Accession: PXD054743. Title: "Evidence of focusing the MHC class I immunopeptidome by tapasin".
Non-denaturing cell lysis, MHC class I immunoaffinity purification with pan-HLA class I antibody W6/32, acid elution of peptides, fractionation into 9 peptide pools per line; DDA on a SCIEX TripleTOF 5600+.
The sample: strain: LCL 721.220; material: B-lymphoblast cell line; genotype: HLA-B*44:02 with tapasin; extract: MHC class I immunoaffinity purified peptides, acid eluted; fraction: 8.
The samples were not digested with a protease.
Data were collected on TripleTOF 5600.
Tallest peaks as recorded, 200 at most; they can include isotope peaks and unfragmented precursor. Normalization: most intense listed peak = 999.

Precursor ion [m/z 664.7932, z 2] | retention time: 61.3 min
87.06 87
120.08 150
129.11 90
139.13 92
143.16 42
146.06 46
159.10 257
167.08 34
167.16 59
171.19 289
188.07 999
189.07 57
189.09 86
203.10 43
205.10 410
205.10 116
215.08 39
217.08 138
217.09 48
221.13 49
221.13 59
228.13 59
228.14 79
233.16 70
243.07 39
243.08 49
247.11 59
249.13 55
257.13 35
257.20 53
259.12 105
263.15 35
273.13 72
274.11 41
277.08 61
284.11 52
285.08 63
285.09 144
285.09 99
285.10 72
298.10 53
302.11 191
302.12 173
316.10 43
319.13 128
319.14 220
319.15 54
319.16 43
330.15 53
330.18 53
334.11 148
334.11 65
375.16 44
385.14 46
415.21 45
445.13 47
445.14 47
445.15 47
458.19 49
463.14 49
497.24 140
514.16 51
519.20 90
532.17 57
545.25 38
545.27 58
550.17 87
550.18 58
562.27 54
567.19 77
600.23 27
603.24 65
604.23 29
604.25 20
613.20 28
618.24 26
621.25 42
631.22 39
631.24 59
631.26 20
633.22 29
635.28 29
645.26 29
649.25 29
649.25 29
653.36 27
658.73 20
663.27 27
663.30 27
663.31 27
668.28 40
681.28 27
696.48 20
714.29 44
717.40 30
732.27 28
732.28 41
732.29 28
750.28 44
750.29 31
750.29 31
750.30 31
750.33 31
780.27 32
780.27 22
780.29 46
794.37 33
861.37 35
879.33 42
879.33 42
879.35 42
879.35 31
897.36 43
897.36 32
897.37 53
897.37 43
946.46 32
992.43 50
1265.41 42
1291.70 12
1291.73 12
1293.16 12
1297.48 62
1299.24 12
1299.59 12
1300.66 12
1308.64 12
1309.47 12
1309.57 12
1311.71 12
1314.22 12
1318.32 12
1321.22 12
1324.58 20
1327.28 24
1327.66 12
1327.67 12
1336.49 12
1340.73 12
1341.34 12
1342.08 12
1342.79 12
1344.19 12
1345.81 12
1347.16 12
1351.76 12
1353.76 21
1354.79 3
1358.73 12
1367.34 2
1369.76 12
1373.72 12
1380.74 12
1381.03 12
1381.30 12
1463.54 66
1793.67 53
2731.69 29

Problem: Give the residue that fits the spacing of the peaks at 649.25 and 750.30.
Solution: The spacing comes out at 101.05. That corresponds to threonine (T), residue mass 101.05.

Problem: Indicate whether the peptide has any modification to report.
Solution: Yes (oxidation on M5).

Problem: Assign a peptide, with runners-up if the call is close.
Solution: SEGEM(ox)VTFINW
Confidence: very strong, 99%

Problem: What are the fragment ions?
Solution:
* 205.10 = y1 +W
* 319.14 = y2 +N
* 217.08 = b2 +SE
* 550.18 = b5 +GEM(ox)
* 649.25 = b6 +V
* 750.30 = b7 +T
* 897.36 = b8 +F
* 302.12 = y2-NH3
* 562.27 = y4-NH3
* 385.14 = b4-H2O
* 532.17 = b5-H2O
* 631.24 = b6-H2O
* 732.28 = b7-H2O
* 879.35 = b8-H2O
* 946.46 = b9-CH4SO
* 189.09 = a2
* 334.11 = GEM(ox) internal
* 120.08 = immonium F

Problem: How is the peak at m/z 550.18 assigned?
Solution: Peak at m/z 550.18, assigned b5: the first 5 residues (SEGEM), charge 1+.

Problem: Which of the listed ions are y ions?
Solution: y1 and y2.

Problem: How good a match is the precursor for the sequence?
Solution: Since the calculated m/z is 664.7950, the error works out to -2.7 ppm.

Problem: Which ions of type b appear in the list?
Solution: b2, b5, b6, b7 and b8.